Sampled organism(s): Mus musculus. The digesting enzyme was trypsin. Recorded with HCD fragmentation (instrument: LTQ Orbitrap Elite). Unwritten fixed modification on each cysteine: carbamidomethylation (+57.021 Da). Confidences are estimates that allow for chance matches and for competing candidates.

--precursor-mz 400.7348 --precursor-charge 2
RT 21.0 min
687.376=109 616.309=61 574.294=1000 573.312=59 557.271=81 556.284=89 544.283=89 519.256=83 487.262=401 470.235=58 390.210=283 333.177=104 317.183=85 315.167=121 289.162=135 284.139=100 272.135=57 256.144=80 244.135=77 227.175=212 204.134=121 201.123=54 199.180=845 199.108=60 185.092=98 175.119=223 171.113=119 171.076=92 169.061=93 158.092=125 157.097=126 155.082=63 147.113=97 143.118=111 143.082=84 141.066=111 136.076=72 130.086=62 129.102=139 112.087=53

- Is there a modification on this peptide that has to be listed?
  No.

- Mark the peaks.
  y1 = 175.119, y3 = 289.162, y4 = 390.210, y5 = 487.262, y5^2+ = 244.135, y6 = 574.294, y7 = 687.376, b2 = 227.175, y1-NH3 = 158.092, y3-NH3 = 272.135, y5-NH3 = 470.235, y6-H2O = 556.284, y6-NH3 = 557.271, a2 = 199.180, internal SP-CO = 157.097, internal PT-CO = 171.113, internal SP = 185.092, internal PT = 199.108, internal IS = 201.123, imm(R-NH3) = 112.087

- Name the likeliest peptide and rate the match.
  * LISPTGGR 0.99

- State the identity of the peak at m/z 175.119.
  The signal at m/z 175.119 is annotated y1: the last residue (R), charge 1+.

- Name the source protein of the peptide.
  Protein transport protein Sec24A (Sec24a, Q3U2P1), residues 623 to 630.